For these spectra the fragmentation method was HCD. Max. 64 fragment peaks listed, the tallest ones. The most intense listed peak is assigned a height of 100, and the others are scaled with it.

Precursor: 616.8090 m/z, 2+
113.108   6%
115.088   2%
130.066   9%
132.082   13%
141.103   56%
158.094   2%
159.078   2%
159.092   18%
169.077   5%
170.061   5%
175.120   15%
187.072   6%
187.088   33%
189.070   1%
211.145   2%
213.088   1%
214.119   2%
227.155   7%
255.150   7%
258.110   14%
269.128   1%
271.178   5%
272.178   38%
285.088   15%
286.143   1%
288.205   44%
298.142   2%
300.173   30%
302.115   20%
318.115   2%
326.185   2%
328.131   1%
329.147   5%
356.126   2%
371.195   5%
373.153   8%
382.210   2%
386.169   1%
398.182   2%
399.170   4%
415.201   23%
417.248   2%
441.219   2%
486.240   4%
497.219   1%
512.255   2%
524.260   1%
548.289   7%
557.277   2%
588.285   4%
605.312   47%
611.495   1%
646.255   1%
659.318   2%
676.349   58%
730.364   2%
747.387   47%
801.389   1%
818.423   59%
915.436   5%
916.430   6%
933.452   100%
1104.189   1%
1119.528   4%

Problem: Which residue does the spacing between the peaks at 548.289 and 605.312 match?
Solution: Subtraction gives 57.023, which matches the residue mass of glycine (G) (57.021).

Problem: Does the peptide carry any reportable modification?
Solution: The answer is no.

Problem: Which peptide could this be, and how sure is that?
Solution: LWDAAAGMELR (confidence 99%)

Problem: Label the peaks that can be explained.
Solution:
158.094: y1-NH3
159.078: DA-CO internal
159.092: immonium W
175.120: y1
187.072: DA internal
189.070: GM internal
214.119: AAA internal
258.110: DAA internal
271.178: y2-NH3
272.178: a2
288.205: y2
300.173: b2
302.115: WD internal
318.115: GME internal
329.147: DAAA internal
373.153: WDA internal
415.201: b3
417.248: y3
486.240: b4
548.289: y4
557.277: b5
588.285: y5-NH3
605.312: y5
659.318: y6-NH3
676.349: y6
730.364: y7-NH3
747.387: y7
818.423: y8
915.436: y9-H2O
916.430: y9-NH3
933.452: y9
1119.528: y10

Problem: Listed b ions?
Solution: b2, b3, b4 and b5.

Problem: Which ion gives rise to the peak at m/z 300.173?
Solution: The peak at m/z 300.173 belongs to b2, i.e. the first 2 residues (LW), charge 1+.